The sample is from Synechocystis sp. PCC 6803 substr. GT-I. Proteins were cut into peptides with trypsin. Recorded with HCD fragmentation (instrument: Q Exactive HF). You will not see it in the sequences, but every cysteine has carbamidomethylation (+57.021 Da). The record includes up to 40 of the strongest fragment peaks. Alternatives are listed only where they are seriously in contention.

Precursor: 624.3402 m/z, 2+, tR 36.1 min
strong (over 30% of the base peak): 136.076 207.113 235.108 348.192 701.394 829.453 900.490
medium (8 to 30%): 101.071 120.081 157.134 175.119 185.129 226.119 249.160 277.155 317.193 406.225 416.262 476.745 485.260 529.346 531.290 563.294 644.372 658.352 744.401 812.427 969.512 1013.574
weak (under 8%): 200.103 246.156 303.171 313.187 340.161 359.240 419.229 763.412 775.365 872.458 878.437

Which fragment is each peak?
b2 = 235.108, y9 = 900.490, a2 = 207.113, y8 = 829.453, y7 = 701.394, Y immonium = 136.076, b3 = 348.192, y10 = 1013.574, internal-YL-CO = 249.160, y5 = 529.346, y3 = 317.193, y1 = 175.119, y8-NH3 = 812.427, internal-LA = 185.129, y6 = 644.372, y8-H2O 2+ = 406.225, internal-LA-CO = 157.134, Q immonium = 101.071, internal-YL = 277.155, y4 = 416.262, b4 = 419.229, internal-AQ = 200.103, y2 = 246.156, internal-LAQ = 313.187

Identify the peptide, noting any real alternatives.
AYLAQGDLVAAR
Probability: 99%

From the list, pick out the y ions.
y1, y2, y3, y4, y5, y6, y7, y8, y9 and y10.

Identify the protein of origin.
Slr2048 protein (slr2048, P73091), residues 256 to 267.